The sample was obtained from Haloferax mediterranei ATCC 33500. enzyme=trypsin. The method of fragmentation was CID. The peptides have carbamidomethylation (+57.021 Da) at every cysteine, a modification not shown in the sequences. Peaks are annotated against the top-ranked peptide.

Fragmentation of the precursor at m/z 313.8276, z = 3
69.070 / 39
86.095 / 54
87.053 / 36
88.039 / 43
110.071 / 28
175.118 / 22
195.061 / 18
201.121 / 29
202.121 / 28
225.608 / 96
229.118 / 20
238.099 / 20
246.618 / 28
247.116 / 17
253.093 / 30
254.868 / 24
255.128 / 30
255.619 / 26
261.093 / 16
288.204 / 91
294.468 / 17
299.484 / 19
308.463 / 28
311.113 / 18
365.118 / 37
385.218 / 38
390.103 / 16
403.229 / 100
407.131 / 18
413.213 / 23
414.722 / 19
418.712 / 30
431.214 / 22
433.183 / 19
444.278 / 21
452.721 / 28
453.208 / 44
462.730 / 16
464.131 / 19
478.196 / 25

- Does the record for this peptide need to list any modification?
  No, none to report.

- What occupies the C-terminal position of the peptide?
  Arginine, written R.

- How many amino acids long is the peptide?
  Length: 8 residues.

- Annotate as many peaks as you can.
  403.229 = y3 | 288.204 = y2 | 86.095 = L/I immonium | 88.039 = D immonium | 385.218 = y3-H2O | 202.121 = y3++ | 110.071 = H immonium | 413.213 = y7++ | 175.118 = y1 | 407.131 = b4-NH3

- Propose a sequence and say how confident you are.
  NDHGIDLR
ID confidence: 85%

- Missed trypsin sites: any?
  No.

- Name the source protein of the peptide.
  Chaperone protein DnaK (dnaK, Q9HHB9), residues 220 to 227.

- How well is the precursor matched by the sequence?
  The error is +4.2 ppm relative to the theoretical m/z of 313.8263.

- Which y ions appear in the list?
  y1, y2, y3 and y7.